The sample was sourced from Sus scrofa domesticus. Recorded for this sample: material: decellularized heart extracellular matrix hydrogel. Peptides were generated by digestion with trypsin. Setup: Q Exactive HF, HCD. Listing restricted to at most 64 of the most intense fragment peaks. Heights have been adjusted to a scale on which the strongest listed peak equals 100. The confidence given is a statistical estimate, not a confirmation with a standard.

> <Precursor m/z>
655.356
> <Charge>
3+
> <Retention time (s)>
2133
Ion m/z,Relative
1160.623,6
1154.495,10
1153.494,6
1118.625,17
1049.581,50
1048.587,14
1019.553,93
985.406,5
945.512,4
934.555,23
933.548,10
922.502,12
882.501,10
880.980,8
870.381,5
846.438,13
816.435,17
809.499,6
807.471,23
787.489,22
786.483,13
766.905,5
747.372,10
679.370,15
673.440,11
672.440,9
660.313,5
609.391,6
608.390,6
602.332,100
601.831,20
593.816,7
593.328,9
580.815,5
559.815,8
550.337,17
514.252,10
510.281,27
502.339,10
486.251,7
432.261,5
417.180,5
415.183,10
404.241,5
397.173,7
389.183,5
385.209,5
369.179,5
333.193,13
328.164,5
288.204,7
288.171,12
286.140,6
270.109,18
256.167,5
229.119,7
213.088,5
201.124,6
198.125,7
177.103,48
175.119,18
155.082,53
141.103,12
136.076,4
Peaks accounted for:
175.12: y1 +R
288.20: y2 +L
550.34: y4 +YV
807.47: y6 +KE
404.24: y6²⁺
922.50: y7 +D
1019.55: y8 +P
510.28: y8²⁺
1118.63: y9 +V
559.82: y9²⁺
766.91: y13²⁺
816.44: y14²⁺ +V
333.19: b2 +(cam)-FK
432.26: b3 +V
747.37: b6 +EEG
846.44: b7 +V
945.51: b8 +V
177.10: a1
256.17: GVV internal
286.14: EGV internal
385.21: EGVV internal
415.18: VEEG internal
136.08: Imm-Y
Leading candidate: (cam)-FKVEEGVVPDKEYVLR (65%) / FK(cam)VEEGVVPDKEYVLR (5%) / none of these (30%)
Too few site-determining ions to place the modification firmly.